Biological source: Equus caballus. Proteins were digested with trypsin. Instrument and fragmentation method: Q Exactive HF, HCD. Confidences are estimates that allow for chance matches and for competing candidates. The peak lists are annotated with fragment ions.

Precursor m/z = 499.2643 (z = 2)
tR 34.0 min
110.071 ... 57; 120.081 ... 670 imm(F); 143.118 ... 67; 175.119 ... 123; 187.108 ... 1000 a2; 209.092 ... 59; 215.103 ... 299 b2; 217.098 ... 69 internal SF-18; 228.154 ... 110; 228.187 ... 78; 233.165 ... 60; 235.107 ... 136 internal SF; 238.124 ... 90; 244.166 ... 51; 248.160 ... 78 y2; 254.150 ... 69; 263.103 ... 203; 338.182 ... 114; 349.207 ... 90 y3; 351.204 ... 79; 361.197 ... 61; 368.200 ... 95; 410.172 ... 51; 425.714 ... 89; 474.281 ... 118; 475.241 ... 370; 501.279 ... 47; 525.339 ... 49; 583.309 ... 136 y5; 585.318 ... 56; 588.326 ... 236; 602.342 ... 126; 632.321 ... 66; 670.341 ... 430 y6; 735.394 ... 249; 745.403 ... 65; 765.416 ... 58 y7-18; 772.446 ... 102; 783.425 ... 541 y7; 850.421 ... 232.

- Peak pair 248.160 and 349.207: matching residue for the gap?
  The spacing of 101.047 matches threonine (T), whose residue mass is 101.048.

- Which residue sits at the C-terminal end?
  Lysine (K).

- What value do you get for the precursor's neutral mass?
  First m/z − 1.00728, then × 2: 996.514 Da.

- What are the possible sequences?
  DVLSSFTTK
Confidence in the match: 0.99